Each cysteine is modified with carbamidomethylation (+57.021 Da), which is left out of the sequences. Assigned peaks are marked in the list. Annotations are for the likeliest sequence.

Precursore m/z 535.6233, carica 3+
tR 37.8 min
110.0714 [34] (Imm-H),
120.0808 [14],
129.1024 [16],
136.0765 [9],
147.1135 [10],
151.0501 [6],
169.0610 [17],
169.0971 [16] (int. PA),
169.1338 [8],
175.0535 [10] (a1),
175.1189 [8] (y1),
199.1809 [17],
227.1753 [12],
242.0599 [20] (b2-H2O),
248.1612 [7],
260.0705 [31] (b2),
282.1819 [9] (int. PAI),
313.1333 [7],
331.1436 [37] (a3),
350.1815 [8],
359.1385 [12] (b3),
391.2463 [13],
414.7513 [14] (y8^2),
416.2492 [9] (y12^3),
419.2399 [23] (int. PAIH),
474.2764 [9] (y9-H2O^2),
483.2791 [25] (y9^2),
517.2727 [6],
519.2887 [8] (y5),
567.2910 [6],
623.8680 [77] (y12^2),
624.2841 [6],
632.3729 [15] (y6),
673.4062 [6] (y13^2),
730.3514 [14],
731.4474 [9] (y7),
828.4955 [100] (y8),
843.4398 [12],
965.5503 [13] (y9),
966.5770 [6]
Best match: (+42.01)-CGVPAIHPVLSGLSR (99%)
PTMs: acetylation on the N-terminus
Elemental formula: C70H117N21O20S
Precursor mass error: -1.5 ppm
Explained intensity: 72%
Cleavages seen: 8 of 14
Measured neutral mass: 1603.848 Da

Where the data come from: Organism(s): Homo sapiens. Precursor fragmentation: HCD.